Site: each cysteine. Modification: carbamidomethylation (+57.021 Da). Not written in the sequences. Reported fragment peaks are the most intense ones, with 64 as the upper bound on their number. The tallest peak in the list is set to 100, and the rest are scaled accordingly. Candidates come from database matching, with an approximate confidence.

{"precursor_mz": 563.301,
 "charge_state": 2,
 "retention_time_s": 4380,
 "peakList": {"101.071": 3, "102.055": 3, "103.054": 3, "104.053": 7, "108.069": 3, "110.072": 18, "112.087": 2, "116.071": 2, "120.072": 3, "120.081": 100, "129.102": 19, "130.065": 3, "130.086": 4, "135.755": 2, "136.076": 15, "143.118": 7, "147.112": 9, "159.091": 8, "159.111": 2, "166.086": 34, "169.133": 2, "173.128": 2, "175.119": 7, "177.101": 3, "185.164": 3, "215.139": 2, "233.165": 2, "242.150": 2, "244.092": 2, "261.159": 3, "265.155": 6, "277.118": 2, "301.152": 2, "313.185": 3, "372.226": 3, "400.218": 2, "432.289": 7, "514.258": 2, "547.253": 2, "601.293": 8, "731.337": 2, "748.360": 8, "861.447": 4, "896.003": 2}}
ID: DKGVNSFLVF
Confidence in the match: 99%
Other candidates: none in contention
Molecular formula: C53H80N12O15 | Matched intensity: 54% | Bonds covered: 7 of 9 | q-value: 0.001 | From protein: Dihydropyrimidinase-related protein 4 (Dpysl4, O35098) | Order taken from the database: D1-G3
Peak assignments:
imm(F)	120.081
y1	166.086
internal-FL-CO	233.165
internal-FL	261.159
y2	265.155
b3	301.152
a4	372.226
b4	400.218
b5	514.258
b6	601.293
b7-NH3	731.337
b7	748.360
b8	861.447

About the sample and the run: The sample analysed here came from Mus musculus. The study asks which hippocampal proteins change during kainate-induced epileptogenesis in mice, and how two putative antiepileptogenic drugs (PSD95BP and the iNOS inhibitor 1400W) modify these changes. Mice received kainic acid or water (control), then PSD95BP, 1400W or vehicle, with n=4 per group. Hippocampi were collected 7 days after status epilepticus for label-free proteomics. Experimental condition: strain: C57BL/6J; material: hippocampus; time: 7 days after status epilepticus induction. Proteins were proteolysed with trypsin. Data acquired on Q Exactive.